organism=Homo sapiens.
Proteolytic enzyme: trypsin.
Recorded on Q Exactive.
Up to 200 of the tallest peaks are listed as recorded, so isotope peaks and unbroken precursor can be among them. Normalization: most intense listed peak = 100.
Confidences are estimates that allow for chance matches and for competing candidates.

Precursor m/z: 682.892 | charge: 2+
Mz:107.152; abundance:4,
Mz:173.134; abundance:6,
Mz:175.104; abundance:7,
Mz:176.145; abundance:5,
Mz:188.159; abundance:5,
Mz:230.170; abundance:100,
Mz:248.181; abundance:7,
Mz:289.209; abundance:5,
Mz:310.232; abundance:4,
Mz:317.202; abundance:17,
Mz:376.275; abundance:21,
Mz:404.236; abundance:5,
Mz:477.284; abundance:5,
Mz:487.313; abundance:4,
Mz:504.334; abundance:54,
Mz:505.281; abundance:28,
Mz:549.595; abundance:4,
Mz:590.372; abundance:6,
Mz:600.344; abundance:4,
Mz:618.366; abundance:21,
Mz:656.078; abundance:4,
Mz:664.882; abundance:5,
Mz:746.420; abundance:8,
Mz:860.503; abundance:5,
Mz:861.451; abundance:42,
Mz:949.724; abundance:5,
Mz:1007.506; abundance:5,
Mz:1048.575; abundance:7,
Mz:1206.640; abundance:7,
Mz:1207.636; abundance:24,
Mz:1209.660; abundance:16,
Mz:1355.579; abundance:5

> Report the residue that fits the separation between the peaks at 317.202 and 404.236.
The step is 87.034; serine (S) has residue mass 87.032 and matches it.

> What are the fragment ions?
[(230.170, "intact tag"), (504.334, "y2"), (861.451, "b6"), (505.281, "b3"), (376.275, "y1"), (618.366, "b4"), (317.202, "b1"), (746.420, "b5"), (1048.575, "y7"), (590.372, "a4"), (289.209, "a1"), (404.236, "b2"), (860.503, "y5"), (477.284, "a3")]

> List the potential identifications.
[+229.1629]-SSTIQDQK[+229.1629] (very strong)

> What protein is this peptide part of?
Actin-binding protein WASF2 (WASF2, Q9Y6W5), residues 102 to 109.

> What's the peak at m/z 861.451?
m/z 861.451 is assigned as b6, that is, the first 6 residues (SSTIQD), charge 1+.

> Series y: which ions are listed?
y1, y2, y5 and y7.